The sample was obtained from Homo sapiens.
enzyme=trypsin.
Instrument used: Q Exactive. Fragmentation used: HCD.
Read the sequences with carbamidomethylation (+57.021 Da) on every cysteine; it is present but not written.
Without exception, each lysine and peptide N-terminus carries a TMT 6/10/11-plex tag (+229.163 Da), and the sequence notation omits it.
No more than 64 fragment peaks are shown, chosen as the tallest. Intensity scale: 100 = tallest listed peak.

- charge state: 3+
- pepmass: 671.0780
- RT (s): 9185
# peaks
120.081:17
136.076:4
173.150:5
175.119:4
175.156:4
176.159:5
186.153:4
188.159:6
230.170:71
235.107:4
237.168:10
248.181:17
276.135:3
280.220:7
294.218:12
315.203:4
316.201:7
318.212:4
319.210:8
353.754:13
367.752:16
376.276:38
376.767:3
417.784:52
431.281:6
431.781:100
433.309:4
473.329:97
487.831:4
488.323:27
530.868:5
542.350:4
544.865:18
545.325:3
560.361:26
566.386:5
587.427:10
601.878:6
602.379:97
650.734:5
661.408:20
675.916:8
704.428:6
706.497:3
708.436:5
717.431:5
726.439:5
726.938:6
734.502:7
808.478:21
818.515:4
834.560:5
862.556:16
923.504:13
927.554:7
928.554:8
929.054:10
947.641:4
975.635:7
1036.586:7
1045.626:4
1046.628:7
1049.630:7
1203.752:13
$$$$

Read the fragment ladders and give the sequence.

The 3+ precursor at m/z 671.0780 corresponds to a neutral mass of 2010.212 Da.

Here is the y series, read from the C-terminus and starting from water plus a proton (19.018):
y1 376.276: +357.258 = K(+229.16)
y2 473.329: +97.053 = P
y3 560.361: +87.032 = S
y4 661.408: +101.047 = T
y5 808.478: +147.070 = F
y6 923.504: +115.026 = D
y7 1036.586: +113.082 = L/I
Delta mass, final y ion to intact peptide (MH+): 974.63 = a stretch of undetermined residues

Series: b; read from: N-terminus; start: a proton (1.007):
b1 587.427: +586.420 = K(+229.16) with the terminal +229.16
b2 734.502: +147.075 = F
b3 862.556: +128.054 = Q
b4 975.635: +113.079 = L/I
b6 1203.752: +228.117 = a gap that may be D + L/I, or E + V (this step gives no order)

KFQILDFTSPK is the matched peptide, and its calculated mass is 2010.212 Da. These steps cannot tell L from I.

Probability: 99%
Interpreted peaks:
120.081,F immonium
230.170,tag ion
237.168,y2++
276.135,int. FQ
294.218,b1++
367.752,b2++
376.276,y1+
431.781,b3++
473.329,y2+
488.323,b4++
542.350,y3-H2O+
544.865,b5++
560.361,y3+
587.427,b1+
602.379,b6++
661.408,y4+
675.916,b7++
706.497,a2+
717.431,b8-H2O++
726.439,b8++
726.938,b8++ isotope
734.502,b2+
808.478,y5+
834.560,a3+
862.556,b3+
923.504,y6+
947.641,a4+
975.635,b4+
1036.586,y7+
1203.752,b6+